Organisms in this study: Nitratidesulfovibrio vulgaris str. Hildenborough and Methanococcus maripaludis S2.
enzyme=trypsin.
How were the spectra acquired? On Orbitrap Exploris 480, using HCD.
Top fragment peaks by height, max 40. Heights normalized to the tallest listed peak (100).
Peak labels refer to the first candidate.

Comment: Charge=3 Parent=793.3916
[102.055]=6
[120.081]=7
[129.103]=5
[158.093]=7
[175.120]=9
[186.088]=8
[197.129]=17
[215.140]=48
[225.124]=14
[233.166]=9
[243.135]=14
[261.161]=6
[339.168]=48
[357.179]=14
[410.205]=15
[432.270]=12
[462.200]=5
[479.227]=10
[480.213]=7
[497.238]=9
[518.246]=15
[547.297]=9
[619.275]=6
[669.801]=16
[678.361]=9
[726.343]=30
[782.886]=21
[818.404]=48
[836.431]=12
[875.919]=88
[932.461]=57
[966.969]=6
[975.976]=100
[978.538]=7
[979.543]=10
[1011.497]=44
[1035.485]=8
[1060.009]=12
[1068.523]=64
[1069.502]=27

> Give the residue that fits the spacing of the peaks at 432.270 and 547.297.
Here the gap is 115.027, a match for aspartate (D) with its residue mass of 115.027.

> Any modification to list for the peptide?
Nope.

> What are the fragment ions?
m/z 175.12: y1
m/z 432.27: y3
m/z 547.30: y4
m/z 1035.49: y9
m/z 518.25: y9^2
m/z 619.28: y11^2
m/z 669.80: y12^2
m/z 726.34: y13^2
m/z 782.89: y14^2
m/z 818.40: y15^2
m/z 875.92: y16^2
m/z 932.46: y17^2
m/z 975.98: y18^2
m/z 1011.50: y19^2
m/z 1068.52: y20^2
m/z 243.14: b2
m/z 357.18: b3
m/z 158.09: y1-17
m/z 966.97: y18-18^2
m/z 1060.01: y20-17^2
m/z 225.12: b2-18
m/z 339.17: b3-18
m/z 410.21: b4-18
m/z 497.24: b5-18
m/z 102.06: a1
m/z 215.14: a2
m/z 186.09: int(NA)

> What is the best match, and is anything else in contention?
- ELNASIDAILTSDQTGSDDTRR [very high, 99%]

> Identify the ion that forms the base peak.
m/z 975.976 = y18^2; the last 18 residues (SIDAILTSDQTGSDDTRR), charge 2+.